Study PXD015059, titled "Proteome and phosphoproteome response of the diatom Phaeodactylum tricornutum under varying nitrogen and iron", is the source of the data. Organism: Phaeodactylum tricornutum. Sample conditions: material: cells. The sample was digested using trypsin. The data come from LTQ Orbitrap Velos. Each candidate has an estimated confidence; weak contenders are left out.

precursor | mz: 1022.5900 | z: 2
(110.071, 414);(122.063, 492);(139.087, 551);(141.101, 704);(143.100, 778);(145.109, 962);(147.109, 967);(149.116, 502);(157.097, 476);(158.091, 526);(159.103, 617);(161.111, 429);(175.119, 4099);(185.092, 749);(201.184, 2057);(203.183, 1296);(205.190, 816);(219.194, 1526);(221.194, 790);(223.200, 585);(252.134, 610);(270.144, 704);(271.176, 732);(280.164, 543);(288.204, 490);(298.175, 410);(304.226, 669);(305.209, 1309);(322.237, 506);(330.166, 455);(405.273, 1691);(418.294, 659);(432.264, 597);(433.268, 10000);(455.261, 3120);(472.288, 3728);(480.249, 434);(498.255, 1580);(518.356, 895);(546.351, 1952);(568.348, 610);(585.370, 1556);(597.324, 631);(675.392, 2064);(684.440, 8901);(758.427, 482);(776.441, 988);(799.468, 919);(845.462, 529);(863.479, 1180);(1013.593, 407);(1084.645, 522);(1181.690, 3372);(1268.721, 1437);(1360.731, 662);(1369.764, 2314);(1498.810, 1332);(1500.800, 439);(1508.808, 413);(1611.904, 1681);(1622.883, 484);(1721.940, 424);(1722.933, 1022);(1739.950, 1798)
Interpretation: [iTRAQ8plex]-QLETSPATIDVLPSIR [almost certain]
Calculated mass: 2043.1519 Da; Precursor error: +6.6 ppm; Backbone bonds with an ion: 13 of 15; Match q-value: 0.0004; Protein match: FMN hydroxy acid dehydrogenase domain-containing protein (PTTT1_LOCUS47036, A0A8J9SF58); Residues: 257-272; Organism: Phaeodactylum tricornutum
Fragment assignments:
  433.268 b(1)
  684.440 y(6)
  175.119 y(1)
  472.288 y(4)
  1181.690 y(11)
  455.261 y(4)-NH3
  1369.764 y(13)
  675.392 b(3)
  546.351 b(2)
  1739.950 b(14)-NH3
  405.273 a(1)
  1611.904 y(15)
  498.255 PATID internal
  585.370 y(5)
  1268.721 y(12)
  1498.810 y(14)
  863.479 b(5)
  776.441 b(4)
  799.468 y(7)
  518.356 a(2)
  185.092 SP internal
  271.176 y(2)-NH3
  270.144 PAT internal
  1360.731 b(10)
  597.324 PATIDV internal
  252.134 PAT-H2O internal
  568.348 y(5)-NH3
  280.164 LPS-H2O internal
  845.462 b(5)-H2O
  158.091 y(1)-NH3
  1084.645 y(10)
  288.204 y(2)
  758.427 b(4)-H2O
  157.097 SP-CO internal
  330.166 TID internal
  298.175 LPS internal
  1013.593 y(9)